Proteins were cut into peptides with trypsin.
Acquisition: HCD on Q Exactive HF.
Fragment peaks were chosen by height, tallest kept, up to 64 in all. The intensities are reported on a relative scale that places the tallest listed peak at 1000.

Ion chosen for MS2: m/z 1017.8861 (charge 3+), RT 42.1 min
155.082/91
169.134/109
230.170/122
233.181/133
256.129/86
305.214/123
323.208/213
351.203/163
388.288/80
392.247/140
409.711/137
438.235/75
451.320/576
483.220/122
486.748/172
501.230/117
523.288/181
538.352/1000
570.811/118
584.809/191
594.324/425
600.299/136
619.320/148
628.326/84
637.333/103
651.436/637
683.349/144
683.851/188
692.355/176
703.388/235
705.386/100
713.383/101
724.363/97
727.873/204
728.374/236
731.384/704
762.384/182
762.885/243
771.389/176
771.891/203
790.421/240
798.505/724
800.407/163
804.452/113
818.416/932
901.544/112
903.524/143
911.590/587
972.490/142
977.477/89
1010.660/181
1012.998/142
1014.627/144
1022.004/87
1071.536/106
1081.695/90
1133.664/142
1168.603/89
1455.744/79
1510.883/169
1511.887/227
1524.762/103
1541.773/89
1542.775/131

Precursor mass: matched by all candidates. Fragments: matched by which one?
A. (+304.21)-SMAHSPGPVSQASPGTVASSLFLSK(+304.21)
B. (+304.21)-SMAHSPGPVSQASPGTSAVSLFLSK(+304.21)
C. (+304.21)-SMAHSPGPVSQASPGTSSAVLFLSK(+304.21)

Candidate C.

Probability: 99%
Labelled peaks:
155.082 int. PG
256.129 int. ASP
305.214 whole tag
351.203 int. PGPV
392.247 b1
409.711 b5 2+
438.235 int. PGPVS
451.320 y1
486.748 b7 2+
501.230 int. PGTSSA
523.288 b2
538.352 y2
584.809 b9 2+
594.324 b3
619.320 b10-H2O 2+
628.326 b10 2+
651.436 y3
683.349 b11-H2O 2+
683.851 b11-H2O 2+ 13C
692.355 b11 2+
703.388 a4
727.873 b12 2+
728.374 b12 2+ 13C
731.384 b4
762.384 b13-H2O 2+
762.885 b13-H2O 2+ 13C
771.389 b13 2+
771.891 b13 2+ 13C
790.421 a5
798.505 y4
800.407 b5-H2O
818.416 b5
911.590 y5
972.490 b7
977.477 b18-NH3 2+
1010.660 y6
1081.695 y7
1168.603 b9
1510.883 y12
1511.887 y12 13C
1541.773 b13
1542.775 b13 13C